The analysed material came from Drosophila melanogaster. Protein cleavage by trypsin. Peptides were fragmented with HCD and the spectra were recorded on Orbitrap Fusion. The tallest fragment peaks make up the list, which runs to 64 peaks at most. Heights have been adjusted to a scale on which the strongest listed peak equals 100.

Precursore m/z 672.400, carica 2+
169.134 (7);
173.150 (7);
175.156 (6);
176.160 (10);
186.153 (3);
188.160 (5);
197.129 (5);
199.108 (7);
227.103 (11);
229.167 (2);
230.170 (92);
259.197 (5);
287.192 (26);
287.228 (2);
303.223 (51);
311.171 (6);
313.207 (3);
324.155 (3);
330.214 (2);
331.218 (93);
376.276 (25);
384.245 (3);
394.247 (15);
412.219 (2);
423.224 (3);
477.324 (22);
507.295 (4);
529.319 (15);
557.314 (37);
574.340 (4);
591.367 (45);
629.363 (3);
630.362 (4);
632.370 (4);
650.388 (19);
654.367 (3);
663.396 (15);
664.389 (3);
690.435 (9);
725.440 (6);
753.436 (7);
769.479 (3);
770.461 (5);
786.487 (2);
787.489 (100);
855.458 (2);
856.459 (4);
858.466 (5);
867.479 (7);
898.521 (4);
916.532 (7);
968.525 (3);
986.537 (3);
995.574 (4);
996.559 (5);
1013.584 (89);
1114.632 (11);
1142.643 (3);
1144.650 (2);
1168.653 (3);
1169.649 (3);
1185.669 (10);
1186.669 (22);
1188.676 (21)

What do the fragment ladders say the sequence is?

Precursor record: m/z 672.400 | charge 2+ | neutral mass 1342.785 Da.

The y ladder begins at 19.018 (water plus a proton) and is read from the C-terminus:
y1 376.276: +357.258 = K(+229.16)
y2 477.324: +101.048 = T
y3 591.367: +114.043 = N
y4 690.435: +99.068 = V
y5 787.489: +97.054 = P
y6 916.532: +129.043 = E
y7 1013.584: +97.052 = P
Mass difference, last y ion to MH+: 330.21 = T with the terminal +229.16

b series | from N-terminus | start H+ (1.007):
b1 331.218: +330.211 = T with the terminal +229.16
b3 557.314: +226.096 = a gap, perhaps E + P
b4 654.367: +97.053 = P
b5 753.436: +99.069 = V
b6 867.479: +114.043 = N
b7 968.525: +101.046 = T
Going from the last b ion to the whole peptide (MH+ minus water): 357.26 = K(+229.16)

Calculated mass 1342.786 Da; matched peptide [TMT6plex]-TPEPVNTK[TMT6plex].

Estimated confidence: 99%
Assignments: int(PV-CO) = 169.134, int(PV) = 197.129, int(PE-CO) = 199.108, int(PE) = 227.103, intact tag = 230.170, a1 = 303.223, int(PVN) = 311.171, int(PEP) = 324.155, b1 = 331.218, y1 = 376.276, y5^2 = 394.247, int(PVNT) = 412.219, int(PEPV) = 423.224, y2 = 477.324, y7^2 = 507.295, a3 = 529.319, b3 = 557.314, y3-NH3 = 574.340, y3 = 591.367, b4 = 654.367, prec-H2O^2 = 663.396, y4 = 690.435, a5 = 725.440, b5 = 753.436, y5-H2O = 769.479, y5-NH3 = 770.461, y5 = 787.489, b6 = 867.479, y6-H2O = 898.521, y6 = 916.532, b7 = 968.525, y7-H2O = 995.574, y7-NH3 = 996.559, y7 = 1013.584